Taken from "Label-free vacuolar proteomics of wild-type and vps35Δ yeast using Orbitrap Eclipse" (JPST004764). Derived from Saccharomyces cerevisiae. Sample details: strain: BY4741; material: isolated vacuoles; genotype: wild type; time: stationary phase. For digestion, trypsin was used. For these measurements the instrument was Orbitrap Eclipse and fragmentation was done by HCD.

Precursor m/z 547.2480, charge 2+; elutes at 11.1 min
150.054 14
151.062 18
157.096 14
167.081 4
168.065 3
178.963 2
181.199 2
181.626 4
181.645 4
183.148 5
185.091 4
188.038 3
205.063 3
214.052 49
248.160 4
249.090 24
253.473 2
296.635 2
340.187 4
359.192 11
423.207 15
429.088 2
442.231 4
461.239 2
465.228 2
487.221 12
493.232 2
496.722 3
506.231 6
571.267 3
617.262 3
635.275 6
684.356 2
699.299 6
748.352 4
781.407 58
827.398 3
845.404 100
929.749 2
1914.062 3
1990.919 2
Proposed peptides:
#1 TM(+15.99)PIEM(+15.99)PDK (0.99)
Modified residues: oxidation on M2 and oxidation on M6; Chemical formula: C45H76N10O17S2; Share of listed intensity explained: 65%; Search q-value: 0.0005; Protein: Endopolyphosphatase (PPN1, Q04119); Position in protein: 571-579; Neutral mass: 1092.481 Da; Order taken from the database: P7-K9
Ion assignments:
185.091 → b2-CH4SO
249.090 → b2
340.187 → internal-PIE
359.192 → y3
423.207 → y7++
442.231 → y4-CH4SO
487.221 → internal-M(+15.99)PIE
496.722 → y8++
506.231 → y4
571.267 → y5-CH4SO
617.262 → y5-H2O
635.275 → y5
684.356 → y6-CH4SO
699.299 → internal-PIEM(+15.99)PD
748.352 → y6
781.407 → y7-CH4SO
827.398 → y7-H2O
845.404 → y7